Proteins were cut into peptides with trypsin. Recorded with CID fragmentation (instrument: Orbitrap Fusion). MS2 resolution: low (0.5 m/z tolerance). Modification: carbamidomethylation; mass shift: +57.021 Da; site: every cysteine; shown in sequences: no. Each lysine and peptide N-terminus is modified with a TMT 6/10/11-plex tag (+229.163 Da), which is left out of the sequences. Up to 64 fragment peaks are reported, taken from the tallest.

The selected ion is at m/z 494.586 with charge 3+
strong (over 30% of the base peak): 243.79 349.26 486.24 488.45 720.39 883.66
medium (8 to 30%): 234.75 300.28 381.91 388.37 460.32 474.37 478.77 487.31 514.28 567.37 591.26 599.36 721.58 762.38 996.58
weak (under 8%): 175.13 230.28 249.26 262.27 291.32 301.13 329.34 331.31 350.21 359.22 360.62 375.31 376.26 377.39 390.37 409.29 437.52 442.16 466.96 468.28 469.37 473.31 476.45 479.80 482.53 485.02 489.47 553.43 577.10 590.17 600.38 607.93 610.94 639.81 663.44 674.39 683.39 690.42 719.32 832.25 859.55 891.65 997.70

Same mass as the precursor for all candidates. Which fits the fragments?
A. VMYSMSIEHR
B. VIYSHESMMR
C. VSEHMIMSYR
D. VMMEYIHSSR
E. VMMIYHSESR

D fits best. b and y ions matched to peaks: 5 for A, 7 for B, 4 for C, 19 for D and 8 for E.

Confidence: 99%
What each peak is: {"175.13": "y1", "243.79": "y4^2+", "262.27": "y2", "300.28": "y5^2+", "329.34": "b1", "349.26": "y3", "350.21": "y3 iso1", "381.91": "y6^2+", "460.32": "b2", "468.28": "y4-18", "469.37": "y4-18 iso1", "486.24": "y4", "487.31": "y4 iso1", "488.45": "parent-18^3+", "567.37": "b7^2+", "591.26": "b3", "599.36": "y5", "600.38": "y5 iso1", "610.94": "b8^2+", "720.39": "b4", "721.58": "b4 iso1", "762.38": "y6", "996.58": "b6", "997.70": "b6 iso1"}